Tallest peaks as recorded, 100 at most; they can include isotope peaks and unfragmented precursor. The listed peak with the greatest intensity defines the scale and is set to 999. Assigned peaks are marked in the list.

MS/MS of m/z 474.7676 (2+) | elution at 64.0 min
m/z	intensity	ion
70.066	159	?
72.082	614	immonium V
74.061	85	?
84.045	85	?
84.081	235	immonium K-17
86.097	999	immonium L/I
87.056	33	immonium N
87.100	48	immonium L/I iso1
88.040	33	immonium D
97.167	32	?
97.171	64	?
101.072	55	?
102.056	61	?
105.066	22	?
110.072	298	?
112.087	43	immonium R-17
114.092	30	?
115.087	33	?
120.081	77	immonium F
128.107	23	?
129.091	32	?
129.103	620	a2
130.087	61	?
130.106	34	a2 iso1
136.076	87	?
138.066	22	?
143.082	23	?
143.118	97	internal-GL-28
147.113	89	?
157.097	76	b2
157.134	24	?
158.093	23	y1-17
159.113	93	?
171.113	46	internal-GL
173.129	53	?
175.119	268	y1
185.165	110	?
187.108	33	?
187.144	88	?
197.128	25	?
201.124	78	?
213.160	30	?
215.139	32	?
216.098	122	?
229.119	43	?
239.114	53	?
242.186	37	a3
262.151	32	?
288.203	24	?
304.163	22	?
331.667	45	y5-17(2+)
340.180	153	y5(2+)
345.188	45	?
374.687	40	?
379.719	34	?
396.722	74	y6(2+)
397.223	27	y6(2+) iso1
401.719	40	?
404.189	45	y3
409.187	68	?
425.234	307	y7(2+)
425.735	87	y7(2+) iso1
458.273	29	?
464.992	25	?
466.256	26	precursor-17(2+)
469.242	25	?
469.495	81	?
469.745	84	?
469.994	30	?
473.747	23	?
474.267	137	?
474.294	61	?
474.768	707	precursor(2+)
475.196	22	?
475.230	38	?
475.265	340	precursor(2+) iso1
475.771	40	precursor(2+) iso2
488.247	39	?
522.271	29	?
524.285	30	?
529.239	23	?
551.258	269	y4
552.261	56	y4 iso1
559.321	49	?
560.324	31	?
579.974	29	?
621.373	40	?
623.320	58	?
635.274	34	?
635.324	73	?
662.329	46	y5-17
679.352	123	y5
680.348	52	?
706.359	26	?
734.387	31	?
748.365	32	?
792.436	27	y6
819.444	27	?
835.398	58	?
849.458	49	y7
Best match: VGLKFNDR - confident
Modified residues: none; Elemental formula: C42H69N13O12; Theoretical neutral mass: 947.5189 Da; Intensity explained: 62%; Measured neutral mass: 947.521 Da

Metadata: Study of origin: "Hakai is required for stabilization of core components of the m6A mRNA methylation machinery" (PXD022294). In terms of species, the sample is from Drosophila melanogaster. S2R+ cells depleted by dsRNA over 6 days, MG132 for 6 h before RIPA lysis; SILAC heavy/light lysates mixed 1:1, in-gel trypsin digestion, C18 StageTips; LC-MS/MS on Q Exactive Plus, MaxQuant quantification. Cleaved with trypsin. The mass spectrometer used was Q Exactive Plus, with HCD as the fragmentation method.